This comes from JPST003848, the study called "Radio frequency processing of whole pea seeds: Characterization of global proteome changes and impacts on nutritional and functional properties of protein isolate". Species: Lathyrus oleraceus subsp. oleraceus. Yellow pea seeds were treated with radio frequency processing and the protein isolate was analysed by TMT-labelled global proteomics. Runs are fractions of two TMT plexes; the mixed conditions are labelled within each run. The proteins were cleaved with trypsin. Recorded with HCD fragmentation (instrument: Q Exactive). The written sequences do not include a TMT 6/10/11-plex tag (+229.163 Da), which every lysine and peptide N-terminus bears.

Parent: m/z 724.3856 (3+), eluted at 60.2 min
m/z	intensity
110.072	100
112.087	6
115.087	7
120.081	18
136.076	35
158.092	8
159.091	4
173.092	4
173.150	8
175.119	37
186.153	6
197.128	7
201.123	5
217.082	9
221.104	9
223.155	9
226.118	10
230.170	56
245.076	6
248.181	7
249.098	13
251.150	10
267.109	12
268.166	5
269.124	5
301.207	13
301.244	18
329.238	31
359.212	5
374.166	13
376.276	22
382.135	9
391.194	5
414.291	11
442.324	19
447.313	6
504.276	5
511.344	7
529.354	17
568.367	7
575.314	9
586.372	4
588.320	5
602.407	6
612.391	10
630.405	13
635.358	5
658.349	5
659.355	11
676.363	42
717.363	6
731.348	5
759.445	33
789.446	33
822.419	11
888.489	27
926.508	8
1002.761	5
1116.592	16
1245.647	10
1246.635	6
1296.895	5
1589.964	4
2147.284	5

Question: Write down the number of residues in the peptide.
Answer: Residue count: 17.

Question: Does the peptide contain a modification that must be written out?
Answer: No, there is none to report.

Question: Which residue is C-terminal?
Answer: Arginine [R].

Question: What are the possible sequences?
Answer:
- VLSTEEIDEHLTAISER (confidence 99%)

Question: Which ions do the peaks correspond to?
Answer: imm H at 110.072, whole tag at 230.170, y6 at 676.363, y1 at 175.119, b5 at 759.445, y7 at 789.446, b1 at 329.238, b6 at 888.489, b2 at 442.324, a1 at 301.244, b3 at 529.354, b8 at 1116.592, b4 at 630.405, y3-NH3 at 374.166, internal EH-H2O at 249.098, internal EH at 267.109, internal HL at 251.150, b4-H2O at 612.391, b9 at 1245.647, internal SE at 217.082, internal DEH at 382.135, y5 at 575.314, internal HL-CO at 223.155, y8 at 926.508, y1-NH3 at 158.092, b3-H2O at 511.344, a4 at 602.407, imm R-NH3 at 112.087, internal DE at 245.076, y3 at 391.194, y4 at 504.276, y6-H2O at 658.349, internal LS at 201.123, internal TA at 173.092

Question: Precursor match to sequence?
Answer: The theoretical m/z is 724.3846, which gives an error of +1.4 ppm.

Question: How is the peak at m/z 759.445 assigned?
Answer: That's b5 at m/z 759.445, in other words the first 5 residues (VLSTE), charge 1+.

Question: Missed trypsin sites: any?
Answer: None were missed.

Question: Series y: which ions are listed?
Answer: y1, y3, y4, y5, y6, y7 and y8.